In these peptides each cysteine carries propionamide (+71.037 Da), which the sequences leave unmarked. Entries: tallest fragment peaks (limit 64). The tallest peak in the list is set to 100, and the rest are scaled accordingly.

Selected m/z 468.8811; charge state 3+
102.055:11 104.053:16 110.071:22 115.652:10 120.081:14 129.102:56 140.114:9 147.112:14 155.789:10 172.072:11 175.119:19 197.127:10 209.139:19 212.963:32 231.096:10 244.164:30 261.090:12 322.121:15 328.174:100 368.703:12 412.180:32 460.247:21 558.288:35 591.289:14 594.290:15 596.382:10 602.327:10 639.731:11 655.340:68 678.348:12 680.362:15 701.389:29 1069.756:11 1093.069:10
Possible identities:
* METETSAPGEQPK	highly likely, 90%
Modified residues: none | Precursor error: -1.7 ppm | Bond coverage: 5 of 12 | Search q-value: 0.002 | Taxon: Bos taurus | Observed mass: 1403.621 Da
Explained peaks:
immonium E	102.055
immonium M	104.053
y1-H2O+	129.102
y1+	147.112
y2+	244.164
b2+	261.090
y6++	328.174
int(PGEQ)	412.180
y5+	558.288
y6+	655.340

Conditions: In terms of species, the sample is from Bos taurus. Conditions of this sample: strain: German Holstein; material: kidney cortex and medulla; medium: total mixed ration, 15% crude protein. Cleavage enzyme: trypsin. Instrument used: Q Exactive HF.